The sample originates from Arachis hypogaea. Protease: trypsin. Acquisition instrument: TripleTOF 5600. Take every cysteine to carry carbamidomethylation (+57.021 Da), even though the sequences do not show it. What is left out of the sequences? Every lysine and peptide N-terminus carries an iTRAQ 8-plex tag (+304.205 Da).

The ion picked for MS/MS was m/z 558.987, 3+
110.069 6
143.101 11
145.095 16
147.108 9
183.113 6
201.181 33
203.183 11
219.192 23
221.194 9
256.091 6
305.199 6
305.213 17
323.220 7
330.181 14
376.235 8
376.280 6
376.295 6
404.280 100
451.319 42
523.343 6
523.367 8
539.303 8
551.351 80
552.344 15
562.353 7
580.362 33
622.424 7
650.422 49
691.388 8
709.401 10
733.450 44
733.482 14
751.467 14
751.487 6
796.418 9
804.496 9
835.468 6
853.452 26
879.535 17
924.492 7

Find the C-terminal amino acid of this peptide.
K = lysine.

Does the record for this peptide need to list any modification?
Nope.

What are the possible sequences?
VFVTAGSEEK (0.99)

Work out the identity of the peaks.
404.280 -> b1, 551.351 -> b2, 650.422 -> b3, 733.450 -> b4-H2O, 451.319 -> y1, 580.362 -> y2, 853.452 -> y5, 305.213 -> tag ion, 879.535 -> b6, 751.467 -> b4, 709.401 -> y3, 804.496 -> b5-H2O, 691.388 -> y3-H2O, 562.353 -> y2-H2O, 622.424 -> a3, 924.492 -> y6, 376.280 -> a1

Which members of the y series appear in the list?
y1, y2, y3, y5 and y6.